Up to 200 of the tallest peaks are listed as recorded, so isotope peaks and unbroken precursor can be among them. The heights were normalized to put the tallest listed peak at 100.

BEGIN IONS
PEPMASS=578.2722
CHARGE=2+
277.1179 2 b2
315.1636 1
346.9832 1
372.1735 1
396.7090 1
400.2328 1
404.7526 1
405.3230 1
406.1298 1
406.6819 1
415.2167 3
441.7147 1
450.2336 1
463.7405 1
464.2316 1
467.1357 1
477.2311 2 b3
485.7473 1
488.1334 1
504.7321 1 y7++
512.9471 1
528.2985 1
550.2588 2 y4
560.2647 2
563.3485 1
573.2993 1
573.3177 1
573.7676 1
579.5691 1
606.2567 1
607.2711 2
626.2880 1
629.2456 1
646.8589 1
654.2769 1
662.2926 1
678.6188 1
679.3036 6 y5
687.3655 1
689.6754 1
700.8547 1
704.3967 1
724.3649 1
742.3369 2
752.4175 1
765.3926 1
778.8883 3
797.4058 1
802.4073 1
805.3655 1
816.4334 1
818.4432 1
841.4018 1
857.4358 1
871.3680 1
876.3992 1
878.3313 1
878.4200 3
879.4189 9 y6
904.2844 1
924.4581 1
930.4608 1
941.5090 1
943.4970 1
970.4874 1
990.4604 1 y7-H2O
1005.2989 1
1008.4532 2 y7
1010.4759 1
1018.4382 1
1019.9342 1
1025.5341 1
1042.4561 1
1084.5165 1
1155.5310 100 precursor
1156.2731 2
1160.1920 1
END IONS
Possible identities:
  FEK(lac)EM(ox)IDR | 75%

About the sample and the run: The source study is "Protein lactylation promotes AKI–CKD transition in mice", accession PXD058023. The sample material stems from Mus musculus. Protease for the digest: trypsin. Data were collected on timsTOF Pro. Note that fragments of known charge are reported as if singly charged.